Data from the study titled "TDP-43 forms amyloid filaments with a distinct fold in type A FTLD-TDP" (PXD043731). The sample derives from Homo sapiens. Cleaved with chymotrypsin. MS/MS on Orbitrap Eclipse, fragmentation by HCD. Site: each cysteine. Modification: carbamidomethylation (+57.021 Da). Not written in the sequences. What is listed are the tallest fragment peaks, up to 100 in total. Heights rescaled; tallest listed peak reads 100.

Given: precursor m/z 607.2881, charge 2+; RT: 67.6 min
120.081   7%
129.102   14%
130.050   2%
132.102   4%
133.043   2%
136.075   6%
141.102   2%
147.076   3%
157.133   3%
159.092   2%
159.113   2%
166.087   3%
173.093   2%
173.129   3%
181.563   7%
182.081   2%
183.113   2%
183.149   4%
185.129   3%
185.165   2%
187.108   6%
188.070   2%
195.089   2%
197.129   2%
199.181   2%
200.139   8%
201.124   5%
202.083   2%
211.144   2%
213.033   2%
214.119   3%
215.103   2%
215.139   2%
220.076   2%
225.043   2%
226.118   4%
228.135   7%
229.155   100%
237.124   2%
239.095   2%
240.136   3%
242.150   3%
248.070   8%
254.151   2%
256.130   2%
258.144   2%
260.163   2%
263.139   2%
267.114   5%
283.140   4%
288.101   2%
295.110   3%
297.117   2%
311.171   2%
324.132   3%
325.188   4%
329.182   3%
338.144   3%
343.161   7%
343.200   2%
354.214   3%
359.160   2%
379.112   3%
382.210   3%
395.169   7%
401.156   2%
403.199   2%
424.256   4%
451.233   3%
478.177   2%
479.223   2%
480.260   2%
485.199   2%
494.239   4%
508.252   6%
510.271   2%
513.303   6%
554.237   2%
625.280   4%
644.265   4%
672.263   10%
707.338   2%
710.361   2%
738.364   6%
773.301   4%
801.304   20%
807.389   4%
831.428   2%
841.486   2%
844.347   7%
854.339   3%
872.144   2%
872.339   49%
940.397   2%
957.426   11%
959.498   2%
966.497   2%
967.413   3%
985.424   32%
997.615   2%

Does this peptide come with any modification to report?
No, none to report.

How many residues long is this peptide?
Number of residues: 11.

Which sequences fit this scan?
SCMVGHEALPL (99%)

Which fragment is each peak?
132.102 → y1
133.043 → imm(C(cam))
157.133 → int. AL-CO
185.129 → int. AL
195.089 → int. GH
211.144 → y2-H2O
220.076 → a2
229.155 → y2
248.070 → b2
324.132 → int. GHE
338.144 → int. HEA
379.112 → b3
395.169 → int. GHEA
401.156 → b7++
451.233 → int. HEAL
478.177 → b4
644.265 → a6
672.263 → b6
801.304 → b7
844.347 → a8
872.339 → b8
957.426 → a9
967.413 → b9-H2O
985.424 → b9

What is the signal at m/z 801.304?
m/z 801.304 is identified as b7, representing the first 7 residues (SCMVGHE), charge 1+.

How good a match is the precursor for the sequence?
With a calculated m/z of 607.2888, the error comes to -1.2 ppm.

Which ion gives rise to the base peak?
Assignment for m/z 229.155: y2, i.e. the last 2 residues (PL), charge 1+.

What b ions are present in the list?
b2, b3, b4, b6, b7, b8 and b9.